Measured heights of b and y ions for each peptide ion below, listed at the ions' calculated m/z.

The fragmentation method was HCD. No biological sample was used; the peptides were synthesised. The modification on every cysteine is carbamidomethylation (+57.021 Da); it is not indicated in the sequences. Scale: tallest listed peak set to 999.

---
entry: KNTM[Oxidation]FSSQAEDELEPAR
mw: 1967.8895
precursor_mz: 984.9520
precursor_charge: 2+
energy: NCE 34
peaks:
- {moz: 175.119, h: 350, ion: "y1"}
- {moz: 243.145, h: 190, ion: "b2"}
- {moz: 343.209, h: 999, ion: "y3"}
- {moz: 472.251, h: 180, ion: "y4"}
- {moz: 585.336, h: 210, ion: "y5"}
- {moz: 714.378, h: 460, ion: "y6"}
- {moz: 829.405, h: 240, ion: "y7"}
- {moz: 958.448, h: 180, ion: "y8"}
- {moz: 1029.485, h: 380, ion: "y9"}
- {moz: 1140.499, h: 130, ion: "b10"}
- {moz: 1157.543, h: 170, ion: "y10"}
- {moz: 1244.575, h: 300, ion: "y11"}
- {moz: 1331.607, h: 400, ion: "y12"}
- {moz: 1478.676, h: 180, ion: "y13"}

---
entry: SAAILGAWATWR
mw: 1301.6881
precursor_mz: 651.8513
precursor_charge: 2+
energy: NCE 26
peaks:
- {moz: 159.076, h: 60, ion: "b2"}
- {moz: 175.119, h: 20, ion: "y1"}
- {moz: 230.114, h: 370, ion: "b3"}
- {moz: 343.198, h: 390, ion: "b4"}
- {moz: 361.198, h: 40, ion: "y2"}
- {moz: 456.282, h: 100, ion: "b5"}
- {moz: 462.246, h: 70, ion: "y3"}
- {moz: 480.756, h: 30, ion: "y8^2"}
- {moz: 513.303, h: 20, ion: "b6"}
- {moz: 533.283, h: 100, ion: "y4"}
- {moz: 537.298, h: 20, ion: "y9^2"}
- {moz: 584.340, h: 30, ion: "b7"}
- {moz: 719.362, h: 200, ion: "y5"}
- {moz: 770.420, h: 10, ion: "b8"}
- {moz: 790.399, h: 140, ion: "y6"}
- {moz: 841.457, h: 20, ion: "b9"}
- {moz: 847.421, h: 999, ion: "y7"}
- {moz: 960.505, h: 659, ion: "y8"}
- {moz: 1073.589, h: 70, ion: "y9"}
- {moz: 1144.626, h: 40, ion: "y10"}

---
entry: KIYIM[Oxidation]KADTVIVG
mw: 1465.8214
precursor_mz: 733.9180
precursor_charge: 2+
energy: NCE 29
peaks:
- {moz: 175.108, h: 300, ion: "y2"}
- {moz: 242.186, h: 200, ion: "b2"}
- {moz: 288.192, h: 200, ion: "y3"}
- {moz: 405.250, h: 200, ion: "b3"}
- {moz: 490.268, h: 100, ion: "b8^2"}
- {moz: 518.334, h: 300, ion: "b4"}
- {moz: 531.797, h: 200, ion: "y10^2"}
- {moz: 540.792, h: 100, ion: "b9^2"}
- {moz: 590.326, h: 999, ion: "b10^2"}
- {moz: 646.868, h: 999, ion: "b11^2"}
- {moz: 665.369, h: 200, ion: "b5"}
- {moz: 696.402, h: 400, ion: "b12^2"}
- {moz: 979.528, h: 100, ion: "b8"}
- {moz: 1179.644, h: 300, ion: "b10"}
- {moz: 1292.728, h: 100, ion: "b11"}

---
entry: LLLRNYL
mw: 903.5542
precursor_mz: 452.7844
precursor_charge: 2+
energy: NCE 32
peaks:
- {moz: 132.102, h: 50, ion: "y1"}
- {moz: 227.175, h: 110, ion: "b2"}
- {moz: 295.165, h: 20, ion: "y2"}
- {moz: 496.361, h: 30, ion: "b4"}
- {moz: 565.309, h: 170, ion: "y4"}
- {moz: 610.404, h: 90, ion: "b5"}
- {moz: 678.393, h: 999, ion: "y5"}
- {moz: 773.467, h: 80, ion: "b6"}
- {moz: 791.477, h: 440, ion: "y6"}

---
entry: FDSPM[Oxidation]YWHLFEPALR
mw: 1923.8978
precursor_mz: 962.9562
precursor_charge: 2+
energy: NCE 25
peaks:
- {moz: 175.119, h: 80, ion: "y1"}
- {moz: 263.103, h: 20, ion: "b2"}
- {moz: 456.293, h: 350, ion: "y4"}
- {moz: 585.336, h: 110, ion: "y5"}
- {moz: 594.223, h: 30, ion: "b5"}
- {moz: 732.404, h: 180, ion: "y6"}
- {moz: 757.286, h: 40, ion: "b6"}
- {moz: 788.392, h: 460, ion: "y12^2"}
- {moz: 831.909, h: 999, ion: "y13^2"}
- {moz: 845.488, h: 190, ion: "y7"}
- {moz: 889.422, h: 60, ion: "y14^2"}
- {moz: 943.365, h: 100, ion: "b7"}
- {moz: 982.547, h: 300, ion: "y8"}
- {moz: 1080.424, h: 70, ion: "b8"}
- {moz: 1168.626, h: 150, ion: "y9"}
- {moz: 1193.508, h: 100, ion: "b9"}
- {moz: 1331.690, h: 60, ion: "y10"}
- {moz: 1340.577, h: 60, ion: "b10"}
- {moz: 1469.620, h: 130, ion: "b11"}

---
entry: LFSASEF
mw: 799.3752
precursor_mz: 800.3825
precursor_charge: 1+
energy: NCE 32
peaks:
- {moz: 166.086, h: 165, ion: "y1"}
- {moz: 261.160, h: 999, ion: "b2"}
- {moz: 295.129, h: 198, ion: "y2"}
- {moz: 348.192, h: 736, ion: "b3"}
- {moz: 382.161, h: 252, ion: "y3"}
- {moz: 419.229, h: 99, ion: "b4"}
- {moz: 453.198, h: 44, ion: "y4"}
- {moz: 506.261, h: 77, ion: "b5"}
- {moz: 540.230, h: 66, ion: "y5"}
- {moz: 635.304, h: 77, ion: "b6"}
- {moz: 687.298, h: 33, ion: "y6"}

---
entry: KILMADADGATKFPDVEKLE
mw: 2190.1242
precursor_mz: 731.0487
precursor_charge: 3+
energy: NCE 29
peaks:
- {moz: 148.060, h: 280, ion: "y1"}
- {moz: 242.186, h: 360, ion: "b2"}
- {moz: 261.145, h: 440, ion: "y2"}
- {moz: 355.270, h: 240, ion: "b3"}
- {moz: 389.239, h: 440, ion: "y3"}
- {moz: 415.219, h: 200, ion: "y7^2"}
- {moz: 458.234, h: 40, ion: "b9^2"}
- {moz: 486.311, h: 120, ion: "b4"}
- {moz: 488.753, h: 120, ion: "y8^2"}
- {moz: 518.282, h: 160, ion: "y4"}
- {moz: 544.276, h: 80, ion: "b11^2"}
- {moz: 552.800, h: 40, ion: "y9^2"}
- {moz: 557.348, h: 160, ion: "b5"}
- {moz: 608.324, h: 80, ion: "b12^2"}
- {moz: 617.350, h: 240, ion: "y5"}
- {moz: 667.354, h: 200, ion: "y12^2"}
- {moz: 672.375, h: 160, ion: "b6"}
- {moz: 681.858, h: 320, ion: "b13^2"}
- {moz: 730.384, h: 759, ion: "b14^2"}
- {moz: 732.377, h: 120, ion: "y6"}
- {moz: 743.412, h: 80, ion: "b7"}
- {moz: 760.386, h: 120, ion: "y14^2"}
- {moz: 787.898, h: 200, ion: "b15^2"}
- {moz: 817.899, h: 80, ion: "y15^2"}
- {moz: 829.430, h: 999, ion: "y7"}
- {moz: 837.432, h: 160, ion: "b16^2"}
- {moz: 853.418, h: 280, ion: "y16^2"}
- {moz: 858.439, h: 200, ion: "b8"}
- {moz: 901.953, h: 480, ion: "b17^2"}
- {moz: 915.460, h: 120, ion: "b9"}
- {moz: 918.938, h: 280, ion: "y17^2"}
- {moz: 966.001, h: 240, ion: "b18^2"}
- {moz: 975.480, h: 599, ion: "y18^2"}
- {moz: 976.499, h: 519, ion: "y8"}
- {moz: 986.498, h: 280, ion: "b10"}
- {moz: 1022.543, h: 80, ion: "b19^2"}
- {moz: 1032.022, h: 200, ion: "y19^2"}
- {moz: 1087.545, h: 280, ion: "b11"}
- {moz: 1104.594, h: 120, ion: "y9"}
- {moz: 1205.641, h: 40, ion: "y10"}
- {moz: 1215.640, h: 80, ion: "b12"}

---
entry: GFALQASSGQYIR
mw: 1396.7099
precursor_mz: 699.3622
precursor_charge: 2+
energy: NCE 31
peaks:
- {moz: 175.119, h: 150, ion: "y1"}
- {moz: 205.097, h: 490, ion: "b2"}
- {moz: 276.134, h: 999, ion: "b3"}
- {moz: 288.203, h: 50, ion: "y2"}
- {moz: 389.218, h: 110, ion: "b4"}
- {moz: 451.266, h: 70, ion: "y3"}
- {moz: 517.277, h: 50, ion: "b5"}
- {moz: 561.799, h: 30, ion: "y10^2"}
- {moz: 579.325, h: 30, ion: "y4"}
- {moz: 588.314, h: 50, ion: "b6"}
- {moz: 636.346, h: 220, ion: "y5"}
- {moz: 723.378, h: 370, ion: "y6"}
- {moz: 810.410, h: 779, ion: "y7"}
- {moz: 881.448, h: 999, ion: "y8"}
- {moz: 1009.506, h: 739, ion: "y9"}
- {moz: 1122.590, h: 150, ion: "y10"}
- {moz: 1193.627, h: 50, ion: "y11"}

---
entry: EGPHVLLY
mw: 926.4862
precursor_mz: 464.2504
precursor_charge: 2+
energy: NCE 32
peaks:
- {moz: 182.081, h: 999, ion: "y1"}
- {moz: 295.165, h: 190, ion: "y2"}
- {moz: 421.183, h: 110, ion: "b4"}
- {moz: 520.251, h: 380, ion: "b5"}
- {moz: 633.336, h: 779, ion: "b6"}
- {moz: 746.420, h: 320, ion: "b7"}